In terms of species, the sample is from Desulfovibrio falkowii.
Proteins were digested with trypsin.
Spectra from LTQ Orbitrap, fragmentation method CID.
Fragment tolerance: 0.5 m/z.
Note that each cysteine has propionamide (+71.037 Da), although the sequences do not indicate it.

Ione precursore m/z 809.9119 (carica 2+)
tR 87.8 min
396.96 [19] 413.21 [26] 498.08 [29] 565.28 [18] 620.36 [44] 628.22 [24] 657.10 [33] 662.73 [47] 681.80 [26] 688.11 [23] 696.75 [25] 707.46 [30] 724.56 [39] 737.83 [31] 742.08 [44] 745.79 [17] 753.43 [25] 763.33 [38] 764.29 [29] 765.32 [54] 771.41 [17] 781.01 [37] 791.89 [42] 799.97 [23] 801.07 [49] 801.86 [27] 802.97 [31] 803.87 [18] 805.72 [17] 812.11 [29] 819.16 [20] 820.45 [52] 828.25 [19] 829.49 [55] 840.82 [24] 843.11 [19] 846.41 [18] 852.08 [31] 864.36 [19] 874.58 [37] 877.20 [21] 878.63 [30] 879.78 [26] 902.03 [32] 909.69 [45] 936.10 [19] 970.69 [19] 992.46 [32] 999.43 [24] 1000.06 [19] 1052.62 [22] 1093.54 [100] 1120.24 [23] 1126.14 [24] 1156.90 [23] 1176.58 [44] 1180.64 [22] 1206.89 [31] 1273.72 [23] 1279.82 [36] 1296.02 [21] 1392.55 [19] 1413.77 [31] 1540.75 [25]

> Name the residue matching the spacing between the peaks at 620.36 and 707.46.
The observed gap, 87.10, agrees with the residue mass of serine (S), 87.03.

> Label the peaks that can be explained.
620.36 [y6] | 707.46 [y7] | 820.45 [y8] | 992.46 [y10] | 1093.54 [y11] | 1392.55 [y14] | 753.43 [y15++] | 413.21 [b4] | 999.43 [b10] | 1052.62 [b11-H2O] | 771.41 [a8] | 801.07 [p-H2O++]

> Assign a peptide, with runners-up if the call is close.
LLGEITDGLSADEASK (almost certain)

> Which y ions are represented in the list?
y6, y7, y8, y10, y11, y14 and y15.

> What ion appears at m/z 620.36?
m/z 620.36 is labelled y6, which refers to the last 6 residues (ADEASK), charge 1+.